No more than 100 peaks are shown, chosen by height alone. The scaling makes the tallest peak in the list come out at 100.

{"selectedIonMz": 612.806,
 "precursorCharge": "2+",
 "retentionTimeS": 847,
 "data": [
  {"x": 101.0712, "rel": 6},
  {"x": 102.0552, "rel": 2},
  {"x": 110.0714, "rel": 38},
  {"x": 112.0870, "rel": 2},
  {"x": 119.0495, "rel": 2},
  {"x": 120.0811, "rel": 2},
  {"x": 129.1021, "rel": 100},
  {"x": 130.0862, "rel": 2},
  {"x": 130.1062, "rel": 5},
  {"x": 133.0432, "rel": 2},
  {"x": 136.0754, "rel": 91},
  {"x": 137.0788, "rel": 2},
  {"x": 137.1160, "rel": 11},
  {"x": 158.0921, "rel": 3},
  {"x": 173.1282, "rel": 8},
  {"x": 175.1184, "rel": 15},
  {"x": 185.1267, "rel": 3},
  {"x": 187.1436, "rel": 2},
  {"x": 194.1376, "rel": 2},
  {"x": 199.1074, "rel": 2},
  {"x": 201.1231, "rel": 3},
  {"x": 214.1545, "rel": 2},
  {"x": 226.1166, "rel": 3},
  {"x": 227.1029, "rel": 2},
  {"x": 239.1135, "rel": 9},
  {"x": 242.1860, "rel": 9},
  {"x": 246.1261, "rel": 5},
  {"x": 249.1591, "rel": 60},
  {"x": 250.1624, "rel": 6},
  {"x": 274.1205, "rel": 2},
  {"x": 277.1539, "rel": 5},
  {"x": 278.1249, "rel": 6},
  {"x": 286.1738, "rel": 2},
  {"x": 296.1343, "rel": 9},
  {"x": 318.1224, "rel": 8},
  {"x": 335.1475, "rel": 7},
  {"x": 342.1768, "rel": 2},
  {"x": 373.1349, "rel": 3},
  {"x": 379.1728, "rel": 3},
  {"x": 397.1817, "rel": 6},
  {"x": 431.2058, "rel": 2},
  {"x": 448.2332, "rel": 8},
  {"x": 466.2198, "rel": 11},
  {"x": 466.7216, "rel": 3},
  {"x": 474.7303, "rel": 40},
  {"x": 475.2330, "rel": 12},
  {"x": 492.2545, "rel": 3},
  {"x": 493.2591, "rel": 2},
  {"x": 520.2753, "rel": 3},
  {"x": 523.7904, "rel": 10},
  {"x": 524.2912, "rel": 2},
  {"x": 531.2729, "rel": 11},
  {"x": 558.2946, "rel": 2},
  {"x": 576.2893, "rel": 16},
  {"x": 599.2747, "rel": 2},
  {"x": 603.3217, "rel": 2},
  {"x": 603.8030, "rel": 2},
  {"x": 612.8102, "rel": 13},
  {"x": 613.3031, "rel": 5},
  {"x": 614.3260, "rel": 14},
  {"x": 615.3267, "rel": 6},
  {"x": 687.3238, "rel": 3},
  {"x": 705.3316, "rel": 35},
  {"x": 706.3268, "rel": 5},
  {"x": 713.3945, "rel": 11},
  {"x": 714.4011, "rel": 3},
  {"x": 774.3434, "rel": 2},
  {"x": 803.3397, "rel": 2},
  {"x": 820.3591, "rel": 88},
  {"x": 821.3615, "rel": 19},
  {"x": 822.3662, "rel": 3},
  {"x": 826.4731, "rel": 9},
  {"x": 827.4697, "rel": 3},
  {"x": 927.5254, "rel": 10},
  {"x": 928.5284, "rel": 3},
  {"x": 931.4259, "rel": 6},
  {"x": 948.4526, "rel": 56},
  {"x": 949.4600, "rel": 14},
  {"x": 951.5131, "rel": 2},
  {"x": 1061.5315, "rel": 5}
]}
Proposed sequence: YLKDEQLC(cam)R
Chance of being right: 0.99
Chemical formula: C52H85N15O17S | Theoretical neutral mass: 1223.5969 Da | Explained intensity: 63% | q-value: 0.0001 | Protein: Lysine-specific demethylase 9 (RSBN1, Q5VWQ0) | Protein positions: 311-319 | Species: Homo sapiens | Measured neutral mass: 1223.597 Da | Order taken from the database: none
Ion assignments:
136.0754: Y immonium
820.3591: y6
249.1591: a2
948.4526: y7
474.7303: y7^2
705.3316: y5
821.3615: y6 13C
576.2893: y4
175.1184: y1
949.4600: y7 13C
475.2330: y7^2 13C
466.2198: y7-17^2
531.2729: y8^2
242.1860: LK internal
448.2332: y3
318.1224: y2-17
335.1475: y2
101.0712: Q immonium
250.1624: a2 13C
931.4259: y7-17
1061.5315: y8
277.1539: b2
246.1261: LC(cam)-28 internal
687.3238: y5-18
373.1349: DEQ internal
822.3662: y6 13C2
466.7216: y7-17^2 13C
520.2753: b4
158.0921: y1-17
603.8030: p-18^2
112.0870: R-17 immonium
803.3397: y6-17
102.0552: E immonium
133.0432: C(cam) immonium
137.0788: Y immonium 13C
431.2058: y3-17
274.1205: LC(cam) internal

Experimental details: The analysed material came from Homo sapiens. The sample: strain: HEK293T; material: nuclear extract pull-down; extract: mononucleosome pull-down, in-gel digest; bait: H2AK119ub1 mononucleosome and unmodified H2A mononucleosome mixed. Proteolysis was carried out with trypsin. Instrument and fragmentation method: Q Exactive, HCD.